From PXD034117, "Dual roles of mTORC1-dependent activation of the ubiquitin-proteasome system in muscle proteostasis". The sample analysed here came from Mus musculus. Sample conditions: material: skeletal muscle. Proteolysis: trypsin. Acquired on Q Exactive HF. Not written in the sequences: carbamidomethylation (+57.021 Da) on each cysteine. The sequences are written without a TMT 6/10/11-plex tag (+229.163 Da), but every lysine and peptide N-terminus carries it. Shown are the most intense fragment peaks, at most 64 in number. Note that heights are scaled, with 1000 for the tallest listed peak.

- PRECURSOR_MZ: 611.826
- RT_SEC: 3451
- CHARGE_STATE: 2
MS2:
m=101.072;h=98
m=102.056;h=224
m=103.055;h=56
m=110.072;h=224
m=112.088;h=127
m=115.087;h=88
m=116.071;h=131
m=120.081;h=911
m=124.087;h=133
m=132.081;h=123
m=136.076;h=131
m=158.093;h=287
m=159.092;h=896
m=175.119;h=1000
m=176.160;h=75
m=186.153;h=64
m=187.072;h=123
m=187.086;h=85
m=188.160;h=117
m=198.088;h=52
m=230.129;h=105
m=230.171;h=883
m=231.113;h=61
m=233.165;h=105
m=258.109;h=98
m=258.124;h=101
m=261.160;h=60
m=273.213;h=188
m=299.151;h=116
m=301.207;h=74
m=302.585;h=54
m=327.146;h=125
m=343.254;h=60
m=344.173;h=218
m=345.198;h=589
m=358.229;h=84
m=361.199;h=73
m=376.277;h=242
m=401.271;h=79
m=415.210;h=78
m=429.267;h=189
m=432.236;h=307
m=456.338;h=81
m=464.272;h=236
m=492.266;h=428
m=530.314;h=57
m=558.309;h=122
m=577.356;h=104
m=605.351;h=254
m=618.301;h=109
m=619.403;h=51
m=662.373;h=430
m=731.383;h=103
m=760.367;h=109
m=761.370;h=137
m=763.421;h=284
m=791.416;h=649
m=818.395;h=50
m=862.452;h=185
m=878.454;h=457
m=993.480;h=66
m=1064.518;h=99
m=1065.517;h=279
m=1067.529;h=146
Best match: DFIGEAWR
Est. probability: 0.99
Not ruled out: none close
Backbone bonds with an ion: 7 of 7 | Source protein: L-threonine aldolase (Tha1, Q6XPS7) | Position in protein: 257-264 | Organism: Mus musculus | Precursor neutral mass: 1221.637 Da | Residues whose order the peaks leave open: none
Peak labels:
imm. E 102.056
imm. R-NH3 112.088
imm. F 120.081
y_1-NH3 158.093
imm. W 159.092
y_1 175.119
int. GE 187.072
int. AW-CO 230.129
intact tag 230.171
int. FI-CO 233.165
int. GEA 258.109
int. AW 258.124
int. FI 261.160
y_2-NH3 344.173
b_1 345.198
y_2 361.199
y_3-NH3 415.210
y_3 432.236
a_2 464.272
b_2 492.266
a_3 577.356
b_3 605.351
y_5 618.301
b_4 662.373
y_6 731.383
a_5 763.421
b_5 791.416
b_6 862.452
y_7 878.454